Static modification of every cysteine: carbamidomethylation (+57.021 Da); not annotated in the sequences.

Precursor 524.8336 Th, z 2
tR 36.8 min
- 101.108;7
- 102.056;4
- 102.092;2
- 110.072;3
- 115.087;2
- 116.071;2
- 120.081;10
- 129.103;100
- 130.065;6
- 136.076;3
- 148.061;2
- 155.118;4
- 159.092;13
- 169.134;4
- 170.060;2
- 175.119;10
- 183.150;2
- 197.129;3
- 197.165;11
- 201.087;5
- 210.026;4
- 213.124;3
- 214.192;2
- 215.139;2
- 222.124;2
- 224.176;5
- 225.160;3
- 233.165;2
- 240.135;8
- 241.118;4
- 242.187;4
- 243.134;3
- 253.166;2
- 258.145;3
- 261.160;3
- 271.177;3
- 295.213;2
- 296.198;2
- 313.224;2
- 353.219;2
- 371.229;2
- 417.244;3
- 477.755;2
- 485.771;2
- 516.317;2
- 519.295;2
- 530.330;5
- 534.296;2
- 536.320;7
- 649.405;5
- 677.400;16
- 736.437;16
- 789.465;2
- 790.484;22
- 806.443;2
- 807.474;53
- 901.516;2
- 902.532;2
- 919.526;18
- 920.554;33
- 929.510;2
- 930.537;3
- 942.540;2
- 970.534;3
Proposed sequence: KLASITFLR
Reliability: very likely, 90%
Formula: C49H85N13O12
Explained intensity: 36%
Residues whose order the peaks leave open: T6-L8
Ion assignments: 175.119 -> y(1), 536.320 -> y(4), 649.405 -> y(5), 736.437 -> y(6), 807.474 -> y(7), 920.554 -> y(8), 242.187 -> b(2), 313.224 -> b(3), 271.177 -> y(2)-NH3, 519.295 -> y(4)-NH3, 789.465 -> y(7)-H2O, 224.176 -> b(2)-H2O, 225.160 -> b(2)-NH3, 295.213 -> b(3)-H2O, 296.198 -> b(3)-NH3, 101.108 -> a(1), 214.192 -> a(2), 516.317 -> prec-NH3++, 120.081 -> imm. F

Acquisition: The biological material was derived from Macrostomum lignano. Experimental condition: strain: DV1; material: tail tissue; extract: deglycosylated. enzyme=Lys-N. Run on Q Exactive, fragmented with HCD.